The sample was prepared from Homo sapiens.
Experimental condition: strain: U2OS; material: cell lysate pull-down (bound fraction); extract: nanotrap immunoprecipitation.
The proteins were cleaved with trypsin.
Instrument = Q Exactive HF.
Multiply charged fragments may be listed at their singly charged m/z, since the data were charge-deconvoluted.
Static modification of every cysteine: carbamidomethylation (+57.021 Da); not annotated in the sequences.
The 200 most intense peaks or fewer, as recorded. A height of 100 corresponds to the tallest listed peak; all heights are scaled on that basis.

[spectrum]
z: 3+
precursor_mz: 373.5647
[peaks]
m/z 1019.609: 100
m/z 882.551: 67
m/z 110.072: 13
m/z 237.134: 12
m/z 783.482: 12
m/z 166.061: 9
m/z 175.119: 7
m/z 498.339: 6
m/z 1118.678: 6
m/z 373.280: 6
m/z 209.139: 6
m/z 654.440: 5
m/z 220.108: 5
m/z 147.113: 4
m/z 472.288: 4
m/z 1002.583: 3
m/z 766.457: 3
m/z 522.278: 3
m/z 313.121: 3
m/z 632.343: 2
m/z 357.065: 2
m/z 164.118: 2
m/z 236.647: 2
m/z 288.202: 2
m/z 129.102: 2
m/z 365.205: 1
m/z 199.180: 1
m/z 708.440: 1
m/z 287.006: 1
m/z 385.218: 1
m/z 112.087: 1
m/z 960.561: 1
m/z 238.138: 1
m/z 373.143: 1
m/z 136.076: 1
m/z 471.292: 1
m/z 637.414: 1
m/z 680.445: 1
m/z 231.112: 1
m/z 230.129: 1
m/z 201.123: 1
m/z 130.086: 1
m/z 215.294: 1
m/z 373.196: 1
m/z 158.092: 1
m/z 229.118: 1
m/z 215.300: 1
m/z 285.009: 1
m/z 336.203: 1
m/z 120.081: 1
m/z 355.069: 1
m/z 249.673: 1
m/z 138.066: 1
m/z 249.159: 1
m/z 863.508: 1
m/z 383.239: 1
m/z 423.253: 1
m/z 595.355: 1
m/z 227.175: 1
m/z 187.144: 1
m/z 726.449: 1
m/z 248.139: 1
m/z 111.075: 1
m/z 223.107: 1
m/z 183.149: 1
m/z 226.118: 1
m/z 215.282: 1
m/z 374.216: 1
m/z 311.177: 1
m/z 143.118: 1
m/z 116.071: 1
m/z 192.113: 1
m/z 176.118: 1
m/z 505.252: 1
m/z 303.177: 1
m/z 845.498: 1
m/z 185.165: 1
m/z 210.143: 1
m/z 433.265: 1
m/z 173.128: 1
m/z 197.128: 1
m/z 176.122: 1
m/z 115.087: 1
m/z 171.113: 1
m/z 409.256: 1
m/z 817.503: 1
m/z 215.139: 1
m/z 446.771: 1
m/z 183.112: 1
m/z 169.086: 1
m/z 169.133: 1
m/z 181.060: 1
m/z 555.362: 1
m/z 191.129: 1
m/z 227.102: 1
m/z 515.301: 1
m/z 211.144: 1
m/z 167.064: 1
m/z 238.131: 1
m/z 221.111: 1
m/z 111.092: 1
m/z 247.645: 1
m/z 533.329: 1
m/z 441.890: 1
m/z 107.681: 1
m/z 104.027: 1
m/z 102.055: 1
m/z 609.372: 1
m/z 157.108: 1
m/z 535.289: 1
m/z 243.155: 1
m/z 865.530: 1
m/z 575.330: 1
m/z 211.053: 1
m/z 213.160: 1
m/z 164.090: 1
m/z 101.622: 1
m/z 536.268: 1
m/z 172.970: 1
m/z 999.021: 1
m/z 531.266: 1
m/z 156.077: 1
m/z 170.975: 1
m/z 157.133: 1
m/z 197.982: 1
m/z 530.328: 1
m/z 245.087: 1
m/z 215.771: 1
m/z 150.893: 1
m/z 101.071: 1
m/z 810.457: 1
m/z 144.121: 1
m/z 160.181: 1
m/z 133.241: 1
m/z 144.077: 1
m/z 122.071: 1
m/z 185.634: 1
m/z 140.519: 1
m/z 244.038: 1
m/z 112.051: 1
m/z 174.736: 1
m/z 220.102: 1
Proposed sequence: VHVERPILR (very strong, 99%)
Mods: none | Molecular formula: C50H87N17O12 | Error: +0.2 ppm | Matched intensity: 76% | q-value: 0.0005 | Protein match: Aspartyl aminopeptidase (DNPEP, Q9ULA0) | Measured neutral mass: 1117.672 Da
What each peak is: y1 +R = 175.119, y2 +L = 288.202, y4 +PI = 498.339, y4^2+ = 249.673, y5 +R = 654.440, y6 +E = 783.482, y7 +V = 882.551, y8 +H = 1019.609, b2 +VH = 237.134, b3 +V = 336.203, b5^2+ +ER = 311.177, y1-H2O = 157.108, y1-NH3 = 158.092, y5-NH3 = 637.414, y6-NH3 = 766.457, y6-H2O^2+ = 383.239, y7-NH3 = 865.530, y7-NH3^2+ = 433.265, y8-NH3 = 1002.583, a2 = 209.139, prec = 1118.678, PI-CO internal = 183.149, IL-CO internal = 199.180, VE-CO internal = 201.123, PI internal = 211.144, IL internal = 227.175, VE internal = 229.118, VER internal = 385.218, HVER internal = 522.278, E immonium = 102.055, H immonium = 110.072, R-NH3 immonium = 112.087, H immonium isotope = 111.075, y1 isotope = 176.122, a2 isotope = 210.143, b2 isotope = 238.138